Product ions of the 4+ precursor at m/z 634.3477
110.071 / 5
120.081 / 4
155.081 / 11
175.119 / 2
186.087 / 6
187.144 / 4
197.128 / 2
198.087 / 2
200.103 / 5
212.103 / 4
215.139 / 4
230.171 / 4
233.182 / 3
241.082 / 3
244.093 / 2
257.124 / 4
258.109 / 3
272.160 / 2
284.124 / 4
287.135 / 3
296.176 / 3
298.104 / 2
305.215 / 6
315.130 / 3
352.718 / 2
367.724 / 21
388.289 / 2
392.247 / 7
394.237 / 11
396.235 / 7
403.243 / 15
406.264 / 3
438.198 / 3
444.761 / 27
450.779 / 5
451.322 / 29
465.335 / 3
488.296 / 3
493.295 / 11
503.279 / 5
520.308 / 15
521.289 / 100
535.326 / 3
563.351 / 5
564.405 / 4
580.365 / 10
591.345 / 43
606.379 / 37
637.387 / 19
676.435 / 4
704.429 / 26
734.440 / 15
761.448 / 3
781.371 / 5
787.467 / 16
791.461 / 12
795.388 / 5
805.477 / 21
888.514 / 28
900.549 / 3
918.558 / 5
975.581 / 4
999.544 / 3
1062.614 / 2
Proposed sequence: [+304.2071]-TNAITLGSAQAGQEPGPGEK[+304.2071]
Confidence: 0.99
Also possible: nothing close
Monoisotopic mass: 2533.3633 Da; Mass error: -0.6 ppm; Share of listed intensity explained: 61%; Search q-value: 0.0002; Protein: Ras-related protein Rab-25 (RAB25, P57735); Residues: 187-206; Observed mass: 2533.362 Da; Order taken from the database: A9-E14
Explained peaks: {"451.322": "y1", "580.365": "y2", "637.387": "y3", "734.440": "y4", "367.724": "y4++", "791.461": "y5", "396.235": "y5++", "888.514": "y6", "444.761": "y6++", "406.264": "b1", "520.308": "b2", "591.345": "b3", "704.429": "b4", "805.477": "b5", "918.558": "b6", "975.581": "b7", "1062.614": "b8", "999.544": "y7-H2O", "503.279": "b2-NH3", "787.467": "b5-H2O", "900.549": "b6-H2O", "563.351": "a3", "676.435": "a4", "155.081": "internal PG", "186.087": "internal NA", "187.144": "internal IT-CO", "197.128": "internal IT-H2O", "200.103": "internal AQ", "212.103": "internal GPG", "215.139": "internal IT", "257.124": "internal QAG", "258.109": "internal QE", "272.160": "internal TLG", "284.124": "internal EPG", "287.135": "internal SAQ", "315.130": "internal GQE", "438.198": "internal PGPGE", "305.215": "cleaved tag"}

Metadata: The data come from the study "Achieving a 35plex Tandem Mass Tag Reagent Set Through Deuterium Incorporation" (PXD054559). Sample: Homo sapiens. Experimental condition: material: cells. Protein digestion was performed with trypsin. The data were collected using HCD fragmentation.